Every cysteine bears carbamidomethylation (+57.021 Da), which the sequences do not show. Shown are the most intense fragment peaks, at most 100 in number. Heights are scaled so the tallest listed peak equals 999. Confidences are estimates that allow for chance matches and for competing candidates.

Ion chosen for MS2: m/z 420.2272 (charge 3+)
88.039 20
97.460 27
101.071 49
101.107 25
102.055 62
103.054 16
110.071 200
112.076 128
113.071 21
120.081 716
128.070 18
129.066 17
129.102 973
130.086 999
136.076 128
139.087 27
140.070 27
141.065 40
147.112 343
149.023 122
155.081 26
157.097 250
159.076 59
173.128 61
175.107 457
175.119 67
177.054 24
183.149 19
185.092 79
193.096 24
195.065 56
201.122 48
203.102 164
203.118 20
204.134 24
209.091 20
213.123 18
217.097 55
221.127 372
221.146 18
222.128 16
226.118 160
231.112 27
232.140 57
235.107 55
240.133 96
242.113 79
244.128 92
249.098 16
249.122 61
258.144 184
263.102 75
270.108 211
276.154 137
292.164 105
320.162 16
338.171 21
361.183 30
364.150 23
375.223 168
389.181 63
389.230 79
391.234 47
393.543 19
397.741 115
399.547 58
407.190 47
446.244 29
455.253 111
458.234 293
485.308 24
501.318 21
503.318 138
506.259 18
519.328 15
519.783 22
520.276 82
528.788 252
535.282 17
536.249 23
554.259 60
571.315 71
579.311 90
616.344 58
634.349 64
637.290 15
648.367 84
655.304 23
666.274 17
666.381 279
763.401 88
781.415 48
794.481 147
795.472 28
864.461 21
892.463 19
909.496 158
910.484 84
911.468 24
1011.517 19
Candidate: TTFDKYKVEK
Estimated probability: 99%
Mods: none
Monoisotopic mass: 1257.6605 Da
Bond coverage: 9 of 9
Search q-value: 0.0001
Order taken from the database: none
Assignments: {"88.039": "imm. D", "101.107": "imm. K", "102.055": "imm. E", "120.081": "imm. F", "129.102": "y1-H2O", "130.086": "y1-NH3", "136.076": "imm. Y", "147.112": "y1", "175.107": "a2", "185.092": "b2-H2O", "203.102": "b2", "221.127": "internal TF-CO", "222.128": "internal TF-CO+i", "231.112": "internal TF-H2O", "235.107": "internal FD-CO", "244.128": "internal DK", "249.122": "internal TF", "258.144": "y2-H2O", "263.102": "internal FD", "276.154": "y2", "292.164": "internal KY", "364.150": "internal TFD", "375.223": "y3", "389.230": "y6-NH3(2+)", "391.234": "internal YKV", "397.741": "y6(2+)", "407.190": "internal DKY", "446.244": "y7-H2O(2+)", "455.253": "y7(2+)", "485.308": "y4-H2O", "503.318": "y4", "519.328": "internal KYKV", "519.783": "y8-H2O(2+)", "520.276": "y8-NH3(2+)", "528.788": "y8(2+)", "535.282": "internal DKYK", "554.259": "internal FDKY", "579.311": "y9(2+)", "648.367": "y5-H2O", "666.381": "y5", "794.481": "y6", "909.496": "y7"}

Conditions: The peptides result from digestion with trypsin.